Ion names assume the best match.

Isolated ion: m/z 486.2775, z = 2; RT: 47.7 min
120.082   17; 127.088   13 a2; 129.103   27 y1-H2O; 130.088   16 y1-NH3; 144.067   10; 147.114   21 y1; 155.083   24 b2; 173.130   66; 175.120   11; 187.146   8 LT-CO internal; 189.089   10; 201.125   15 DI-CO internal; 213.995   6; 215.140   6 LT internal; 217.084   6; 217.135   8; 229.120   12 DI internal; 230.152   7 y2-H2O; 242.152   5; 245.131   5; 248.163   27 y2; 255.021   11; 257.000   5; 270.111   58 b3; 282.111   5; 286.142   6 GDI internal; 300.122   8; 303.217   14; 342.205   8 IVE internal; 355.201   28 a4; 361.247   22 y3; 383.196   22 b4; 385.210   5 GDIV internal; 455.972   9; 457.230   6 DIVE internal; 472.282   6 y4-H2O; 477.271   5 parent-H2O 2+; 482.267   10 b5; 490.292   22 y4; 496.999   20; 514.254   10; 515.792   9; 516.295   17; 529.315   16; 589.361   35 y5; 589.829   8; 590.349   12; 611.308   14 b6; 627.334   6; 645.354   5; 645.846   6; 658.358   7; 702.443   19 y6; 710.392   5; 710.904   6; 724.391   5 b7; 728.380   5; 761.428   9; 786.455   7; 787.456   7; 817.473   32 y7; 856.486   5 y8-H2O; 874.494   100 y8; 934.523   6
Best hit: PGDIVELTK (almost certain, 99%)
Modifications: none | Elemental formula: C43H74N10O15 | Mass error: +7.1 ppm | Bond coverage: 8 of 8 | From protein: Proto-oncogene vav (VAV1, P15498) | Location: 621-629 | Order not shown by the fragments: none

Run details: Organism of origin: Homo sapiens. The peptide ions were fragmented by HCD.